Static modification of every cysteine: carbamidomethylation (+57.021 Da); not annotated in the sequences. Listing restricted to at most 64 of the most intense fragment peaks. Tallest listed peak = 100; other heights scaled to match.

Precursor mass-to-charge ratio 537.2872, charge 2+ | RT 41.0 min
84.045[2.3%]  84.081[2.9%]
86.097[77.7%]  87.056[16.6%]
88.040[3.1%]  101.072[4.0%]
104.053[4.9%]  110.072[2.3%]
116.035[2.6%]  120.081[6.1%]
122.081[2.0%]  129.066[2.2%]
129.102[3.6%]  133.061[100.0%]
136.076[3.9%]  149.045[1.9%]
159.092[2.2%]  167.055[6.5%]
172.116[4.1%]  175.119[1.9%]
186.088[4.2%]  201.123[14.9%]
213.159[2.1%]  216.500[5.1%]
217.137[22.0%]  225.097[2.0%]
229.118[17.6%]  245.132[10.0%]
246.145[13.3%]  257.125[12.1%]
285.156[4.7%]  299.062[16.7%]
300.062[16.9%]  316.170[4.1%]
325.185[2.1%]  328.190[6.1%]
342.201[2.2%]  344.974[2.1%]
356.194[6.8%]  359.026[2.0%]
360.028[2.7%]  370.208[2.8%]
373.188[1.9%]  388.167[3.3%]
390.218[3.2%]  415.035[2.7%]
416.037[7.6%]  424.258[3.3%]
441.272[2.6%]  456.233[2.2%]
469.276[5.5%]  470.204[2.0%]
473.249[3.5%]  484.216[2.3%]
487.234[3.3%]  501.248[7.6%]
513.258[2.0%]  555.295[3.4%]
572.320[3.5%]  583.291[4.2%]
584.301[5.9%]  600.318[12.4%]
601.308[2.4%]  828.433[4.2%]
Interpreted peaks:
  133.061 y1 +N
  246.145 y2 +I
  245.132 b2 +MI
  316.170 b3 +A
  373.188 b4 +G
  501.248 b5 +Q
  600.318 b6 +V
  828.433 b8 +LD
  116.035 y1-NH3
  229.118 y2-NH3
  583.291 b6-NH3
  217.137 a2
  572.320 a6
  129.066 internal AG
  186.088 internal GQ
  213.159 internal VL
  257.125 internal AGQ
  285.156 internal GQV
  328.190 internal VLD
  342.201 internal LDI
  356.194 internal AGQV
  370.208 internal IAGQ
  441.272 internal VLDI
  84.045 imm(Q-NH3)
  86.097 imm(L/I)
  87.056 imm(N)
  88.040 imm(D)
  101.072 imm(Q)
  104.053 imm(M)
Potential peptides:
* MIAGQVLDIN (very high)
Elemental formula: C46H80N12O15S; Precursor error: +1.1 ppm; Intensity explained: 70%; Bond coverage: 7 of 9; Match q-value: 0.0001; Protein's organism: Homo sapiens; Cleavage: one end was not made by the enzyme; Order not fixed by the main ion series: M1-I2, L7-D8

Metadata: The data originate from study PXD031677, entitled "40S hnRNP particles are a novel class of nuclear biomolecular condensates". Sample origin: Homo sapiens. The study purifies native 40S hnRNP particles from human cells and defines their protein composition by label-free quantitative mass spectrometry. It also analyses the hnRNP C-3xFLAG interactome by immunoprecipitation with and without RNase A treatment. Enzyme used for proteolysis: trypsin.